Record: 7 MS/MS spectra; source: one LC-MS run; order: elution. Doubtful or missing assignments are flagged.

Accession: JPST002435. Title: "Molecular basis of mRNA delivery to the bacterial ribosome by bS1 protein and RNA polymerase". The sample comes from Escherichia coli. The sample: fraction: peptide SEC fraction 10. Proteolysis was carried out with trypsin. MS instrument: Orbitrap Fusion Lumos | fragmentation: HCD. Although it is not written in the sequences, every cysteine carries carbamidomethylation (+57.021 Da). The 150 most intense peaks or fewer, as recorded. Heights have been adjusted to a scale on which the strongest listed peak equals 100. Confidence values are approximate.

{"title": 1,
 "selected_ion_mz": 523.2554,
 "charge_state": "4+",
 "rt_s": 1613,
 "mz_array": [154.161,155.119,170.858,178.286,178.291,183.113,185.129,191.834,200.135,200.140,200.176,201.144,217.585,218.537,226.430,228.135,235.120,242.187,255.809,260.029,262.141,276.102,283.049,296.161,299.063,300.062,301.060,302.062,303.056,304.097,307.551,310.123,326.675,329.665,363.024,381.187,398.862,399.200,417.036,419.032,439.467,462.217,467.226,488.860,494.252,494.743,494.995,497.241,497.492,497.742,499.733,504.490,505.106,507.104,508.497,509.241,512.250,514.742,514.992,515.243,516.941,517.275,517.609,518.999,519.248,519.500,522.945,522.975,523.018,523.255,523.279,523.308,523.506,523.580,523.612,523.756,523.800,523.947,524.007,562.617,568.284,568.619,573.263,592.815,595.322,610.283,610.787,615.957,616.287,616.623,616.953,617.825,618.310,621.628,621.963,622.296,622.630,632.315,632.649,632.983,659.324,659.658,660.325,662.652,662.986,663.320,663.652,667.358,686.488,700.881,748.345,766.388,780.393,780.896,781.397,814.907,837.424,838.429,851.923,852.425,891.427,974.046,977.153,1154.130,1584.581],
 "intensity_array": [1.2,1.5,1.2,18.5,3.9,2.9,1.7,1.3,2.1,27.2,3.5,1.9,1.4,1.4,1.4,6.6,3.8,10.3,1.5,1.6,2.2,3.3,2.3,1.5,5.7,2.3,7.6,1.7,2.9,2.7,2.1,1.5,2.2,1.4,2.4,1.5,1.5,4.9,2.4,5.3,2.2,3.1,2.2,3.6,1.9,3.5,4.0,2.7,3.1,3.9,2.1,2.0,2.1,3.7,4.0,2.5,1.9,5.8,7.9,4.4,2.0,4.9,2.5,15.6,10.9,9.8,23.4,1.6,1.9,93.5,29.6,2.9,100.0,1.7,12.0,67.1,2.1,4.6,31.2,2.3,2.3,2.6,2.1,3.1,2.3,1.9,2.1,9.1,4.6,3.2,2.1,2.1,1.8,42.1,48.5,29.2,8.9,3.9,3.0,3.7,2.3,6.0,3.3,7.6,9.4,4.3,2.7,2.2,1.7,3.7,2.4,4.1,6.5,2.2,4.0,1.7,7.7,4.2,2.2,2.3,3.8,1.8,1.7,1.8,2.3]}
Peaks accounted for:
a2+	200.14
a2+ isotope	201.14
b2+	228.14
y2+	262.14
y6++	326.68
y3-H2O+	381.19
y3+	399.20
y17++++	494.74
y17++++ isotope	495.00
precursor-NH3++++	519.00
precursor-NH3++++ isotope	519.25
precursor-NH3++++ 2nd isotope	519.50
precursor++++	523.26
precursor++++ isotope	523.51
precursor++++ 2nd isotope	523.76
precursor++++ 3rd isotope	524.01
y15+++	568.28
y15+++ isotope	568.62
y11++	592.82
y5+	595.32
y16+++	621.63
y16+++ isotope	621.96
y16+++ 2nd isotope	622.30
y16+++ 3rd isotope	622.63
y17+++	659.32
b13++	748.35
y7+	766.39
y14++	780.39
y14++ isotope	780.90
y14++ 2nd isotope	781.40
y8+	837.42
y8+ isotope	838.43
y15++	851.92
y15++ isotope	852.43
Sequence: NICE[Methyl]CSKPHIANGPVHDK, probability 0.90
PTMs: methylation on E4
Elemental formula: C87H140N28O28S2
Monoisotopic mass: 2088.9833 Da
Explained intensity: 61%
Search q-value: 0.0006
Protein: Uncharacterized protein YjjI (yjjI, P37342)

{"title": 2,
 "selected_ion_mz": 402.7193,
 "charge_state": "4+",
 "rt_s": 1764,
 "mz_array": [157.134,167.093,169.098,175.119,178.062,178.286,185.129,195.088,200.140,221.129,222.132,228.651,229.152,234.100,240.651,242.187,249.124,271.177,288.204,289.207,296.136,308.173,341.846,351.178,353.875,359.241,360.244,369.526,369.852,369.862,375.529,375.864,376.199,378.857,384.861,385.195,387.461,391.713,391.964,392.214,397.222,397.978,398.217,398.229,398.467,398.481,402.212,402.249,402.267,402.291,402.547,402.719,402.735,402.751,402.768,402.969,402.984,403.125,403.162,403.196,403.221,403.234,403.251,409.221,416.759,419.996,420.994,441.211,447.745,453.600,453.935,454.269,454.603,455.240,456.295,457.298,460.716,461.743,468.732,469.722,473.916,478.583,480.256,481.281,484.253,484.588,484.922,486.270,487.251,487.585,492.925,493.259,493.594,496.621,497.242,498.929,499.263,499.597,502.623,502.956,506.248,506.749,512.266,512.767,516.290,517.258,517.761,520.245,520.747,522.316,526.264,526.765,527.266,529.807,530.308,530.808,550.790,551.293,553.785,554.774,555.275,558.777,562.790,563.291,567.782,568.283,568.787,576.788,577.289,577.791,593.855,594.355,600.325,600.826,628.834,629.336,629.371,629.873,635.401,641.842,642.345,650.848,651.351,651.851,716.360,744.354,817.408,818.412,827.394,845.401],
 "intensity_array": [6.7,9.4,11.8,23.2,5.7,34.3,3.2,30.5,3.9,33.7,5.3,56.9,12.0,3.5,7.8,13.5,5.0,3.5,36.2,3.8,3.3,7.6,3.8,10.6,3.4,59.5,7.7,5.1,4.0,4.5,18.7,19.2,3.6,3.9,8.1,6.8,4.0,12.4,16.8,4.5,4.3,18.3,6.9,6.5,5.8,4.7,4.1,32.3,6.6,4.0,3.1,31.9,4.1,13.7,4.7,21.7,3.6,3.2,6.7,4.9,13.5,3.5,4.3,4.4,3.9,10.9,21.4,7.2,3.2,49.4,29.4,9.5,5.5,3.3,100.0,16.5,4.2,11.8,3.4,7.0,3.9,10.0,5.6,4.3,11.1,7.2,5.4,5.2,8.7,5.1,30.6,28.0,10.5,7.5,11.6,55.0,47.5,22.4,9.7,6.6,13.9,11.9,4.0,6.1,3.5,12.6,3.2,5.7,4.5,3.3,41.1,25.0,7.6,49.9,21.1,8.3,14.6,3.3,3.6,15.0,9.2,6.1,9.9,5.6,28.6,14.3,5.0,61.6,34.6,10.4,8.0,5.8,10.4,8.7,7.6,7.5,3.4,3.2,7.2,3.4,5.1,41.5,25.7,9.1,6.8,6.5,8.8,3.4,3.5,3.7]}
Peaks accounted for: -
Sequence: not identified

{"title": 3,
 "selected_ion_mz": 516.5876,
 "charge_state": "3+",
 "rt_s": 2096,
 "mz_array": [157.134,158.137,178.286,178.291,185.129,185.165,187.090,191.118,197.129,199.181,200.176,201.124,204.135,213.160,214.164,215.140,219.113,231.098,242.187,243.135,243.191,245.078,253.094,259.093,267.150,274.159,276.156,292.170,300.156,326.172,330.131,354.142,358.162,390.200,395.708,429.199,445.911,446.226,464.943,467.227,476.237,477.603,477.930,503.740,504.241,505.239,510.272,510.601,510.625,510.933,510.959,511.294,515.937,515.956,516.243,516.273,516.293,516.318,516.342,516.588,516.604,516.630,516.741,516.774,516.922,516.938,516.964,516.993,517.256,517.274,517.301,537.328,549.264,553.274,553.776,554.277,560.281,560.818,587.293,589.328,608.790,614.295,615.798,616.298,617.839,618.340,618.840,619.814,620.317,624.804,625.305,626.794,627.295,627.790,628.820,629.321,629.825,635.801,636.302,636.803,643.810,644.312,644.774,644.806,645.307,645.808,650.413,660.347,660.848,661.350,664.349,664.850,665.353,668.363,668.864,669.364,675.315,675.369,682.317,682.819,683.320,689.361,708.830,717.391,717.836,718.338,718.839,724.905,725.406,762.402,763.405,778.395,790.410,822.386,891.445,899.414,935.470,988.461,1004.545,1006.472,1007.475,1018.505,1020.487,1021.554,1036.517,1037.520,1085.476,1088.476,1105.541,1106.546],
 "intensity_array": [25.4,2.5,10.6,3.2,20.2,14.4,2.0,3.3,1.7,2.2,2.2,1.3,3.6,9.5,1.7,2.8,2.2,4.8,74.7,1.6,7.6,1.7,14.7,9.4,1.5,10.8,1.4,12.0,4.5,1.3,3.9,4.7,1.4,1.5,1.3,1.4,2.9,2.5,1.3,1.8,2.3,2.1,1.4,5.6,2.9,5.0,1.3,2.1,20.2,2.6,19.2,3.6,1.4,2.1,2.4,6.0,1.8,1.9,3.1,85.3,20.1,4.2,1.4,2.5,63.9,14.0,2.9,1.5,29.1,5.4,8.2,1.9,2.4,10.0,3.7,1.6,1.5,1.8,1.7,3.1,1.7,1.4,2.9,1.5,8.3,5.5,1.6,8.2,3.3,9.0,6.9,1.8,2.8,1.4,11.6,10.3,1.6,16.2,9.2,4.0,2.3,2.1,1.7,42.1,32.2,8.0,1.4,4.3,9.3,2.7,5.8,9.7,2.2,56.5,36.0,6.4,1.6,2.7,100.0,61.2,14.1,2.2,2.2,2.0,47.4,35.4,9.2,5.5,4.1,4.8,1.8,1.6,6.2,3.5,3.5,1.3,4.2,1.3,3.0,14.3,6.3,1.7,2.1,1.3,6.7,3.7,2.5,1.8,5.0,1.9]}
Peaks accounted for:
a2+	157.13
a2+ isotope	158.14
b2+	185.13
y2+	276.16
b3+	300.16
int. ADE[Methyl]	330.13
int. DE[Methyl]V	358.16
int. ADE[Methyl]V	429.20
y8++	446.23
y4+	476.24
y9++	503.74
y9++ isotope	504.24
precursor+++	516.59
y10++	553.27
y10++ isotope	553.78
y10++ 2nd isotope	554.28
y11-H2O++	615.80
y11-H2O++ isotope	616.30
y11++	624.80
y11++ isotope	625.31
y6+	675.37
y12++	682.32
y12++ isotope	682.82
y12++ 2nd isotope	683.32
y13-H2O++	708.83
y13++	717.84
y13++ isotope	718.34
y13++ 2nd isotope	718.84
y7+	762.40
y7+ isotope	763.41
y8+	891.45
y9-H2O+	988.46
y9+	1006.47
y9+ isotope	1007.48
y10+	1105.54
y10+ isotope	1106.55
Sequence: LADE[Methyl]VDESAKEAEK, probability 0.90
PTMs: methylation on E4
Elemental formula: C64H106N16O28
Monoisotopic mass: 1546.7362 Da
Explained intensity: 38%
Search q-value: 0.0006
Protein: Chaperone protein HtpG (htpG, P0A6Z5)

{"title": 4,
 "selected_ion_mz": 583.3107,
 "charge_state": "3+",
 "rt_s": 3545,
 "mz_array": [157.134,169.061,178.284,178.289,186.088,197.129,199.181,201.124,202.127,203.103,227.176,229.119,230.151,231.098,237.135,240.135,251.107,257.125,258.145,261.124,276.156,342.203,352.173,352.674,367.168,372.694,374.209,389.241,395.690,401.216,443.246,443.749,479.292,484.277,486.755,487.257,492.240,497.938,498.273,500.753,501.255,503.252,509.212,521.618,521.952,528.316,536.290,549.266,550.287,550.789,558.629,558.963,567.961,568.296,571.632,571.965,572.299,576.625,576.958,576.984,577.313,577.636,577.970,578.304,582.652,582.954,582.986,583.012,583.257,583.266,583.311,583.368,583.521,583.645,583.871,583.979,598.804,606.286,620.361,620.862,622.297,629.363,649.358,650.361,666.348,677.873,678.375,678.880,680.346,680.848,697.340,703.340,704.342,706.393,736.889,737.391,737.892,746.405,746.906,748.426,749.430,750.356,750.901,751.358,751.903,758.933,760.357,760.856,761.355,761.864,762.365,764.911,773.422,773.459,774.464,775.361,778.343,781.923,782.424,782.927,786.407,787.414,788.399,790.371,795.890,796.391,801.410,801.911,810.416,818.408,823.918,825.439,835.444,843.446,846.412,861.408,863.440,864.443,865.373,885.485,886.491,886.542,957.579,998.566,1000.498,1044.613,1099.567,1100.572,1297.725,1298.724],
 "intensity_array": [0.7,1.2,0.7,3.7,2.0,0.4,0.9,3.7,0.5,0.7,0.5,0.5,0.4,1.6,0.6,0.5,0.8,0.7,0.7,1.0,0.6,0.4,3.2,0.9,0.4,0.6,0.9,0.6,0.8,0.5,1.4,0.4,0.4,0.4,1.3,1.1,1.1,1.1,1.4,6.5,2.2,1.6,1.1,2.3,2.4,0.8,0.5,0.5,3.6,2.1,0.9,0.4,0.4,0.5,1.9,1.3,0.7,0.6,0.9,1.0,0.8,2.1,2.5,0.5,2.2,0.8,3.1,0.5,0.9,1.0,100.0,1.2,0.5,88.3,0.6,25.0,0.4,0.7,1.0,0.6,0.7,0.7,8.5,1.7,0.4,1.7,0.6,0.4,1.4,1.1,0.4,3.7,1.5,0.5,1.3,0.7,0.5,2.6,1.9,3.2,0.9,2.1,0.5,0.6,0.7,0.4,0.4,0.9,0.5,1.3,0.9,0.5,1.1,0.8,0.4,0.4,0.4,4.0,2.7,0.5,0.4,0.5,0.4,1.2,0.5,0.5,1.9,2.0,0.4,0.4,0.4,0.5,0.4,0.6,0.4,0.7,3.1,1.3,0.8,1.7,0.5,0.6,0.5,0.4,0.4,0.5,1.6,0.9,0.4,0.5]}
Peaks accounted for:
b2-NH3+	169.06
b2+	186.09
int. VP	197.13
int. DI-CO	201.12
int. DI-CO isotope	202.13
int. DI	229.12
int. HV	237.14
b3+	257.13
y2-H2O+	258.15
int. PY	261.12
y2+	276.16
b7-NH3++	367.17
int. PYL	374.21
y3+	389.24
y7++	443.25
y7++ isotope	443.75
b9-NH3++	492.24
y12+++	497.94
y12+++ isotope	498.27
b9++	500.75
b9++ isotope	501.26
int. PYLE	503.25
b5+	509.21
y13+++	521.62
y13+++ isotope	521.95
b10++	550.29
b10++ isotope	550.79
precursor-NH3+++	577.64
precursor-NH3+++ isotope	577.97
precursor-NH3+++ 2nd isotope	578.30
precursor+++	583.31
precursor+++ isotope	583.65
precursor+++ 2nd isotope	583.98
y10++	620.36
y10++ isotope	620.86
b6+	622.30
y5+	649.36
y5+ isotope	650.36
y11++	677.87
y11++ isotope	678.38
y11++ 2nd isotope	678.88
b12++	680.35
b12++ isotope	680.85
b13++	736.89
b13++ isotope	737.39
b13++ 2nd isotope	737.89
y12++	746.41
y12++ isotope	746.91
y6+	748.43
y6+ isotope	749.43
b7+	750.36
b7+ isotope	751.36
y13++	781.92
y13++ isotope	782.42
y13++ 2nd isotope	782.93
b14++	801.41
b14++ isotope	801.91
a8+	835.44
b8-NH3+	846.41
b8+	863.44
b8+ isotope	864.44
y7+	885.49
y7+ isotope	886.49
y8+	998.57
b9+	1000.50
b10+	1099.57
b10+ isotope	1100.57
Sequence: GQAHDIQIHVPYLEK, probability 0.99
PTMs: none
Elemental formula: C79H122N22O23
Monoisotopic mass: 1746.9053 Da
Explained intensity: 82%
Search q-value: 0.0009
Protein: RNA polymerase-associated protein RapA (rapA, P60241)

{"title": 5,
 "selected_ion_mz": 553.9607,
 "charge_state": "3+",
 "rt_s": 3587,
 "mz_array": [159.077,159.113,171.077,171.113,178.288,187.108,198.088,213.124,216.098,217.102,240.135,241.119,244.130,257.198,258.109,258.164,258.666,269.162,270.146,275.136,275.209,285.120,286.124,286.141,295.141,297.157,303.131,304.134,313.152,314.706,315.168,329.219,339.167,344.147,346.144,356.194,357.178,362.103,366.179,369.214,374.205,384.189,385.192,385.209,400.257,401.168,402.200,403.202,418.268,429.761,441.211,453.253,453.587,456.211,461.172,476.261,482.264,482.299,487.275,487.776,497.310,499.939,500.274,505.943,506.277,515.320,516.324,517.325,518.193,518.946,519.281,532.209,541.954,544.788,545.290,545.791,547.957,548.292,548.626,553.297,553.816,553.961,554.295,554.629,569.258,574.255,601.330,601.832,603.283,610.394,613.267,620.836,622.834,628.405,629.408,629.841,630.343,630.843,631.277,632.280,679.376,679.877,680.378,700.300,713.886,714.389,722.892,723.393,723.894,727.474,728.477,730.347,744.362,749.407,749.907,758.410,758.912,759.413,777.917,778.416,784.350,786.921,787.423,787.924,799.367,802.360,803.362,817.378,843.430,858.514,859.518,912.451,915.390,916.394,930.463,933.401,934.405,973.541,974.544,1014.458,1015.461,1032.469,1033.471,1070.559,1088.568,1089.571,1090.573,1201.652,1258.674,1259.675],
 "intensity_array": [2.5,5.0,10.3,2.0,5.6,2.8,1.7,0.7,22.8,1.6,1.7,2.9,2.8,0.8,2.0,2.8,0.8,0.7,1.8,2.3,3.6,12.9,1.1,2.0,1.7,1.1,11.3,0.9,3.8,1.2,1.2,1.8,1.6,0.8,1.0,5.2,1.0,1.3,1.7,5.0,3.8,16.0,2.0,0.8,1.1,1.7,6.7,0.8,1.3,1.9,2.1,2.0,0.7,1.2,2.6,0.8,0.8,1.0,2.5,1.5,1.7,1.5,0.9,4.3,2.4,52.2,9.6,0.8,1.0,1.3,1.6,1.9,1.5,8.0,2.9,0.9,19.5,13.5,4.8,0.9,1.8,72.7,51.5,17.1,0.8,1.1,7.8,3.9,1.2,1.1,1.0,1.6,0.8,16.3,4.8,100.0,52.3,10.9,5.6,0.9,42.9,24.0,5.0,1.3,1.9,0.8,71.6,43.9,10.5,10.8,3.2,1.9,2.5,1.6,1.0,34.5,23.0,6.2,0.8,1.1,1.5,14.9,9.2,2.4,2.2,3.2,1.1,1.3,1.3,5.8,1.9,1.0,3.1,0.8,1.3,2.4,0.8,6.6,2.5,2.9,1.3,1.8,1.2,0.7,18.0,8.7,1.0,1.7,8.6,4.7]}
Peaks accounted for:
int. AS	159.08
int. SV-CO	159.11
int. GI	171.11
int. SV	187.11
b3-H2O+	198.09
int. PE[Methyl]-CO	213.12
b3+	216.10
b3+ isotope	217.10
int. PE[Methyl]	241.12
int. SVG	244.13
y2-H2O+	257.20
y4++	258.16
y4++ isotope	258.67
a4+	275.14
y2+	275.21
b4-H2O+	285.12
b4-H2O+ isotope	286.12
int. GID	286.14
b4+	303.13
b4+ isotope	304.13
y5++	314.71
int. GASV	315.17
int. IDD	344.15
int. DMV	346.14
int. DDM	362.10
int. PE[Methyl]K	369.21
a5+	374.21
b5-H2O+	384.19
b5-H2O+ isotope	385.19
int. VGID	385.21
y3-H2O+	400.26
int. GIDD	401.17
b5+	402.20
b5+ isotope	403.20
y3+	418.27
y7++	429.76
b6-H2O+	441.21
int. DDMV	461.17
y13+++	482.26
int. IPE[Methyl]K	482.30
y8++	487.28
y8++ isotope	487.78
y4-H2O+	497.31
y14+++	505.94
y14+++ isotope	506.28
y4+	515.32
y4+ isotope	516.32
y4+ 2nd isotope	517.33
y9++	544.79
y9++ isotope	545.29
y9++ 2nd isotope	545.79
precursor-H2O+++	547.96
precursor-H2O+++ isotope	548.29
precursor-H2O+++ 2nd isotope	548.63
precursor+++	553.96
precursor+++ isotope	554.30
precursor+++ 2nd isotope	554.63
y10++	601.33
y10++ isotope	601.83
y5-H2O+	610.39
y11-H2O++	620.84
y5+	628.41
y5+ isotope	629.41
y11++	629.84
y11++ isotope	630.34
y11++ 2nd isotope	630.84
y12++	679.38
y12++ isotope	679.88
y12++ 2nd isotope	680.38
y13-H2O++	713.89
y13-H2O++ isotope	714.39
y13++	722.89
y13++ isotope	723.39
y13++ 2nd isotope	723.89
y6+	727.47
y6+ isotope	728.48
y14-H2O++	749.41
y14-H2O++ isotope	749.91
y14++	758.41
y14++ isotope	758.91
y14++ 2nd isotope	759.41
y15-H2O++	777.92
y15-H2O++ isotope	778.42
b9-H2O+	784.35
y15++	786.92
y15++ isotope	787.42
y15++ 2nd isotope	787.92
b9+	802.36
b9+ isotope	803.36
y7+	858.51
y7+ isotope	859.52
b10-H2O+	915.39
b10-H2O+ isotope	916.39
b10+	933.40
b10+ isotope	934.41
y8+	973.54
y8+ isotope	974.54
b11-H2O+	1014.46
b11-H2O+ isotope	1015.46
b11+	1032.47
b11+ isotope	1033.47
y9-H2O+	1070.56
y9+	1088.57
y9+ isotope	1089.57
y9+ 2nd isotope	1090.57
y10+	1201.65
y11+	1258.67
y11+ isotope	1259.68
Sequence: SGASVGIDDMVIPE[Methyl]KK, probability 0.90
PTMs: methylation on E14
Elemental formula: C71H122N18O25S
Monoisotopic mass: 1658.8549 Da
Explained intensity: 92%
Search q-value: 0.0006
Protein: DNA-directed RNA polymerase subunit beta' (rpoC, P0A8T8)

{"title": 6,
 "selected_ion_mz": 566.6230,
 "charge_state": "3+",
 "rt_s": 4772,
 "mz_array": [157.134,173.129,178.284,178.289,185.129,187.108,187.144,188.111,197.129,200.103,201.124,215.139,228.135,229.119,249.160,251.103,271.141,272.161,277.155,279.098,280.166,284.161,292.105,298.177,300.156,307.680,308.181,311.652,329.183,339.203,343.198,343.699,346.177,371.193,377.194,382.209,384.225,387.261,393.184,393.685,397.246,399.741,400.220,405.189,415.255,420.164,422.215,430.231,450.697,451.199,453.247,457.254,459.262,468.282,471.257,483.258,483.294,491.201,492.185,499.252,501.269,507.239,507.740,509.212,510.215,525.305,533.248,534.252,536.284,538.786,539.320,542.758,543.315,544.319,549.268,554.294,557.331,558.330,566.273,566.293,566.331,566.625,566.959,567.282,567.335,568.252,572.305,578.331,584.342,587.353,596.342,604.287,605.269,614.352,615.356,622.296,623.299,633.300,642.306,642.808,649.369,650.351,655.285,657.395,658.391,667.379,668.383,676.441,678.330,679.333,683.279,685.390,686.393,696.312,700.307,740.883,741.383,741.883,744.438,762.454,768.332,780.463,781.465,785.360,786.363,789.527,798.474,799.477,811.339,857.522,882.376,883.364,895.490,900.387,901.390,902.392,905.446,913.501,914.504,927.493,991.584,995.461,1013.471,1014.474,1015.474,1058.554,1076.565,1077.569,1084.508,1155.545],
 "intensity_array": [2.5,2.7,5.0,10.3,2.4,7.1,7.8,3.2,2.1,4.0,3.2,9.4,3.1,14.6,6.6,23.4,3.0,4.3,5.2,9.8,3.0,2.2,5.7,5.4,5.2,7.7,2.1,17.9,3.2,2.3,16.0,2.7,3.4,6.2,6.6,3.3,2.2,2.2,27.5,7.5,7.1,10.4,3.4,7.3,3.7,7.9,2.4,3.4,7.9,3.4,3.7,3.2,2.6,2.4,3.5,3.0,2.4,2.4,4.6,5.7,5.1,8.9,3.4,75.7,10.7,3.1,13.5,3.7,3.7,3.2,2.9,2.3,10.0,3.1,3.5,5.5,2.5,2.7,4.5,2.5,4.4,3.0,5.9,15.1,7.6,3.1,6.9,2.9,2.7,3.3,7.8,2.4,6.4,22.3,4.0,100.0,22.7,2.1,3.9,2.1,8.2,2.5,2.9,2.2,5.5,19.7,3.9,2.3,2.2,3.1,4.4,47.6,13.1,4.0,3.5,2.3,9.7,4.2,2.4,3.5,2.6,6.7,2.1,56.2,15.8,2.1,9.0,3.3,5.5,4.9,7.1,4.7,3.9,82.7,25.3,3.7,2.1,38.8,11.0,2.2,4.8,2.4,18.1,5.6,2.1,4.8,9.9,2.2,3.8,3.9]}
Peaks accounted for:
int. AI-CO	157.13
int. TV-CO	173.13
int. AI	185.13
a2+	187.14
b2-H2O+	197.13
y2-H2O+	200.10
int. TV	201.12
b2+	215.14
int. VQ	228.14
int. ID	229.12
int. YI-CO	249.16
int. DY-CO	251.10
int. QAA	271.14
int. YI	277.16
int. DY	279.10
int. N[Ammonia-loss]GH	292.11
b3-H2O+	298.18
int. AID	300.16
y6++	311.65
int. TVQ	329.18
int. AAID	371.19
int. QAAI	384.23
a4+	387.26
y7++	393.18
y7++ isotope	393.69
b4-H2O+	397.25
int. TVQA	400.22
int. IN[Ammonia-loss]GH	405.19
b4+	415.26
int. N[Ammonia-loss]GHQ	420.16
int. TTVQ	430.23
y8++	450.70
y8++ isotope	451.20
y5-NH3+	492.19
y9++	507.24
y9++ isotope	507.74
y5+	509.21
y5+ isotope	510.22
b5-H2O+	525.31
y10++	542.76
b5+	543.32
b5+ isotope	544.32
precursor+++	566.63
precursor+++ isotope	566.96
b6-H2O+	596.34
y6-NH3+	605.27
b6+	614.35
b6+ isotope	615.36
y6+	622.30
y6+ isotope	623.30
y12-H2O++	633.30
y12++	642.31
y12++ isotope	642.81
a7+	657.40
b7-H2O+	667.38
b7-H2O+ isotope	668.38
b7+	685.39
b7+ isotope	686.39
b14++	740.88
y7-NH3+	768.33
b8-H2O+	780.46
b8-H2O+ isotope	781.47
y7+	785.36
y7+ isotope	786.36
b8+	798.47
b8+ isotope	799.48
y8-H2O+	882.38
y8-NH3+	883.36
b9-H2O+	895.49
y8+	900.39
y8+ isotope	901.39
y8+ 2nd isotope	902.39
b9+	913.50
b9+ isotope	914.50
y9-H2O+	995.46
y9+	1013.47
y9+ isotope	1014.47
y9+ 2nd isotope	1015.47
b10-H2O+	1058.55
b10+	1076.57
b10+ isotope	1077.57
y10+	1084.51
y11+	1155.55
Sequence: ITTVQAAIDYIN[Ammonia-loss]GHQA, probability 0.65; or ITTVQAAIDYINGHQ[Ammonia-loss]A, probability 0.05
Same sequence; the site is what is uncertain.

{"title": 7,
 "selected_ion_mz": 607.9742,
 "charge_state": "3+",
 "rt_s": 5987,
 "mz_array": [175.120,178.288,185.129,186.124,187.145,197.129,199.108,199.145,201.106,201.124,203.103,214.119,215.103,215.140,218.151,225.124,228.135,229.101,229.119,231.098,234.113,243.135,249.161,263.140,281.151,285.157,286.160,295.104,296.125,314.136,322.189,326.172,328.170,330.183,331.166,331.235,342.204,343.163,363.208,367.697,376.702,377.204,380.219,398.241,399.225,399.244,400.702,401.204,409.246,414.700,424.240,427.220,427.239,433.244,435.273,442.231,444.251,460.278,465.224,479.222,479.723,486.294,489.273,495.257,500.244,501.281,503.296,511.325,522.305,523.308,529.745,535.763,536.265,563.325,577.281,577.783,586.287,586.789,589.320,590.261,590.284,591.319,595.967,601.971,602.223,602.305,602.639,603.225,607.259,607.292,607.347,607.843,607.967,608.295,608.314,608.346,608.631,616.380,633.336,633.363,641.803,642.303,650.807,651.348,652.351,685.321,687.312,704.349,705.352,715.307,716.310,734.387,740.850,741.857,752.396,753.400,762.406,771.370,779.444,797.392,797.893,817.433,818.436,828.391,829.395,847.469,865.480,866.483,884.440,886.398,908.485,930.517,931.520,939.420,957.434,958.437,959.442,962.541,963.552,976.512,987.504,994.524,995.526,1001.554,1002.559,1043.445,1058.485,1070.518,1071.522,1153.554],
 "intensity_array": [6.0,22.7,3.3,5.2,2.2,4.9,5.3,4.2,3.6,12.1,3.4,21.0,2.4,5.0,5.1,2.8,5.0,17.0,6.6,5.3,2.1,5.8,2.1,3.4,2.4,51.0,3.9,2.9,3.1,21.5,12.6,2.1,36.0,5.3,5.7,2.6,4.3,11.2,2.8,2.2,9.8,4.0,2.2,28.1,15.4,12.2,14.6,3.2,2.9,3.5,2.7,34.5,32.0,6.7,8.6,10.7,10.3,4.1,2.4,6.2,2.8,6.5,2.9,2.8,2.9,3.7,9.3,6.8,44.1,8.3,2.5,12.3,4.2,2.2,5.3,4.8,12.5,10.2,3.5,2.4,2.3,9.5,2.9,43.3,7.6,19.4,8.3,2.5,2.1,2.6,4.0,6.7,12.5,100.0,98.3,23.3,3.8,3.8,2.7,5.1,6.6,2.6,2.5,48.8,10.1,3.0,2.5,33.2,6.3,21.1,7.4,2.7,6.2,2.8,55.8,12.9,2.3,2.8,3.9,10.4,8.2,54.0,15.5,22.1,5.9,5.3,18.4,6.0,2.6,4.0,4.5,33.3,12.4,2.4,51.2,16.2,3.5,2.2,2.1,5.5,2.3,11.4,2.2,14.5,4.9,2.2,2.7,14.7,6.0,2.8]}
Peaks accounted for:
y1+	175.12
int. LT-CO	187.15
int. LT-H2O	197.13
int. SL	201.12
int. TE-CO	203.10
int. LT	215.14
int. IE-H2O	225.12
int. DL	229.12
int. TE	231.10
int. IE	243.14
y2+	322.19
int. DLI	342.20
y6-H2O++	367.70
y6++	376.70
y6++ isotope	377.20
b7++	414.70
y7-H2O++	424.24
y7++	433.24
y3+	435.27
b8++	479.22
b8++ isotope	479.72
y4+	522.31
y4+ isotope	523.31
b9++	535.76
b9++ isotope	536.27
b10-H2O++	577.28
b10-H2O++ isotope	577.78
b10++	586.29
b10++ isotope	586.79
precursor-H2O+++	601.97
b5+	602.22
precursor-H2O+++ isotope	602.31
precursor-H2O+++ 2nd isotope	602.64
b5+ isotope	603.23
y5-H2O+	633.34
b11-H2O++	641.80
b11-H2O++ isotope	642.30
b11++	650.81
y5+	651.35
y5+ isotope	652.35
b12-H2O++	685.32
a6+	687.31
b6+	715.31
b6+ isotope	716.31
y6-H2O+	734.39
y6+	752.40
y6+ isotope	753.40
b7+	828.39
b7+ isotope	829.40
y7-H2O+	847.47
y7+	865.48
y7+ isotope	866.48
b8-H2O+	939.42
b8+	957.43
b8+ isotope	958.44
b8+ 2nd isotope	959.44
y8-H2O+	976.51
y8+	994.52
y8+ isotope	995.53
b9+	1070.52
b9+ isotope	1071.52
b10-H2O+	1153.55
Sequence: ADYHDLIELTESLFR, probability 0.99
PTMs: none
Elemental formula: C82H124N20O27
Monoisotopic mass: 1820.8945 Da
Explained intensity: 40%
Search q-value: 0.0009
Protein: Lysine--tRNA ligase, heat inducible (lysU, P0A8N6)